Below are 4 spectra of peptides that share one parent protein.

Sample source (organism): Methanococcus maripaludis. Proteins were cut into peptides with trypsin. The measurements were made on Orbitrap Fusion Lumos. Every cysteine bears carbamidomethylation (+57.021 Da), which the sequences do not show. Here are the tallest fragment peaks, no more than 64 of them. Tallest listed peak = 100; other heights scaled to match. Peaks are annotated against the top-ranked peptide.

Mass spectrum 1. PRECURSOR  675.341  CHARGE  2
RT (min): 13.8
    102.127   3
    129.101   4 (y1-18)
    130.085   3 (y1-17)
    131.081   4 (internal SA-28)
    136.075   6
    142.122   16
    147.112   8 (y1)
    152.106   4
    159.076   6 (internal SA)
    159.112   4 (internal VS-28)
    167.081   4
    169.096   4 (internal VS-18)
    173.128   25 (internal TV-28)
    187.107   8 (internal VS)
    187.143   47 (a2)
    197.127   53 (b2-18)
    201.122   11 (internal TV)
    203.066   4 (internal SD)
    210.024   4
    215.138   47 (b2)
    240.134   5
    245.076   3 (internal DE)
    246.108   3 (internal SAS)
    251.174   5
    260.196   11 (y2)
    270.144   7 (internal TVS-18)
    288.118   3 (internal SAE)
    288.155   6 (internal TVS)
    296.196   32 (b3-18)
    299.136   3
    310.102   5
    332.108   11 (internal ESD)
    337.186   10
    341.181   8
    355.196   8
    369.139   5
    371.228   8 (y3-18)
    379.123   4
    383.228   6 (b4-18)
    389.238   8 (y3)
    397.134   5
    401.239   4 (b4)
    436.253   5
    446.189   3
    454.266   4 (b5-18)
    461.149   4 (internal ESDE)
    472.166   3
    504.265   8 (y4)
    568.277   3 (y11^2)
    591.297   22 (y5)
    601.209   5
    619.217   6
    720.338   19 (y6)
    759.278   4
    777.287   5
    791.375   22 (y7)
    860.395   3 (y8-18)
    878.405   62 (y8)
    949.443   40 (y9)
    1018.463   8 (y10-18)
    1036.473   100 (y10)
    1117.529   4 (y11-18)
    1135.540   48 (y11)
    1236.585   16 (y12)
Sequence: ITVSASAESDEIK
Reliability: confident
Runners-up: n/a

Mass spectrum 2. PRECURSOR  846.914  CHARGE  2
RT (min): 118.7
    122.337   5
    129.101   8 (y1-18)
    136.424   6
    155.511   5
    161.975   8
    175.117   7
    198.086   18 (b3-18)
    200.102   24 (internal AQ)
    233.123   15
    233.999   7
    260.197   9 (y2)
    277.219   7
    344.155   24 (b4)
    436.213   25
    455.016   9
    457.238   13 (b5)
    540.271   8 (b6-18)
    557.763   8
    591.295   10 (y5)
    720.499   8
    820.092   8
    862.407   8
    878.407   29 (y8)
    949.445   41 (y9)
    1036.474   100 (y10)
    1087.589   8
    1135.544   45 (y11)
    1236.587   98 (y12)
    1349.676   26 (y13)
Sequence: GSAQITVSASAESDEIK
Reliability: confident
Runners-up: n/a

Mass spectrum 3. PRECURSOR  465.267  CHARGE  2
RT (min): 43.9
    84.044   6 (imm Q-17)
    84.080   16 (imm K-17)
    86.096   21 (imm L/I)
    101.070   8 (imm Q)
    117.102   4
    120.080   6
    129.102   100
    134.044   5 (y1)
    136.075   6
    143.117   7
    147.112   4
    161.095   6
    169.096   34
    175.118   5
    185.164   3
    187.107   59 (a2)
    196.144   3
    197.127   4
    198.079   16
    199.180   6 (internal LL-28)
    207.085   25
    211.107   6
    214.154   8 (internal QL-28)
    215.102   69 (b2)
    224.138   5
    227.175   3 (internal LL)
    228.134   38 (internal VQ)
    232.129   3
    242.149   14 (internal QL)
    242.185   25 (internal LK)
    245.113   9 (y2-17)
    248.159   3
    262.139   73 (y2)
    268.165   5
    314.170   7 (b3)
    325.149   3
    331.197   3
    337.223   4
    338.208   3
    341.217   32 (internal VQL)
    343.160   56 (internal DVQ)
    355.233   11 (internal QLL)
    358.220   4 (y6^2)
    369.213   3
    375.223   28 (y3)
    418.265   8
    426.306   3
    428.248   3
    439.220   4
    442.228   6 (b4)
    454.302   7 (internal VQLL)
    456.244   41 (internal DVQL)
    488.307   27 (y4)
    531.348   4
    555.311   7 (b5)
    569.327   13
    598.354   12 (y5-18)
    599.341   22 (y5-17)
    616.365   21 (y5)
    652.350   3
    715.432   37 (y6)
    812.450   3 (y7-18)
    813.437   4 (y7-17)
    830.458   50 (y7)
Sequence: VDVQLLKD
Reliability: confident
Runners-up: n/a

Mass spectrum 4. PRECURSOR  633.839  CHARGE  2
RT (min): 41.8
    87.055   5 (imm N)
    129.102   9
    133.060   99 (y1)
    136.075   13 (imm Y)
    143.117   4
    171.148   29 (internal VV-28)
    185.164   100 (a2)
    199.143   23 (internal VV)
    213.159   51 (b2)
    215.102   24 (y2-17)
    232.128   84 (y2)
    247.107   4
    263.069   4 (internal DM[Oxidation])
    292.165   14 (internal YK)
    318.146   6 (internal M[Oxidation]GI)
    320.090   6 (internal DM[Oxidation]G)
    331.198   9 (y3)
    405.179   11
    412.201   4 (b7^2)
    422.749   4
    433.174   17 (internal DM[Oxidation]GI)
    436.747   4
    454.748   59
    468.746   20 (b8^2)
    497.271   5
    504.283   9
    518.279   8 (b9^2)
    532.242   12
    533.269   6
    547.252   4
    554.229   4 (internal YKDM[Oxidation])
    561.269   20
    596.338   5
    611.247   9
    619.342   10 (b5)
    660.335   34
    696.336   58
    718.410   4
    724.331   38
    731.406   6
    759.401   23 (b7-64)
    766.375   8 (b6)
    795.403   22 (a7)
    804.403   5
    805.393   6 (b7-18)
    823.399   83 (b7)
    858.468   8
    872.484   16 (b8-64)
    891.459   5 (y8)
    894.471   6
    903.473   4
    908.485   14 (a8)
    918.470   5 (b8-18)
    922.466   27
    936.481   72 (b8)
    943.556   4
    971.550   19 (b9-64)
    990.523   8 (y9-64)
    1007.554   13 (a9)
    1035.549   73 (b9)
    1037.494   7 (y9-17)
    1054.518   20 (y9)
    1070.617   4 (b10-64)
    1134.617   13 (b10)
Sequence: LVYKDM[Oxidation]GIVVN
Reliability: confident
Runners-up: n/a

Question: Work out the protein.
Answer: S-layer protein (TIGR01564 family) (HNP95_001209, A0A7J9PWD1).

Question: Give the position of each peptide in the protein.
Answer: GSAQITVSASAESDEIK (86-102), ITVSASAESDEIK (90-102), VDVQLLKD (301-308), LVYKDMGIVVN (331-341).

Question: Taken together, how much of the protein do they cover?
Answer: Residue count: 36 covered of 568 total (6%).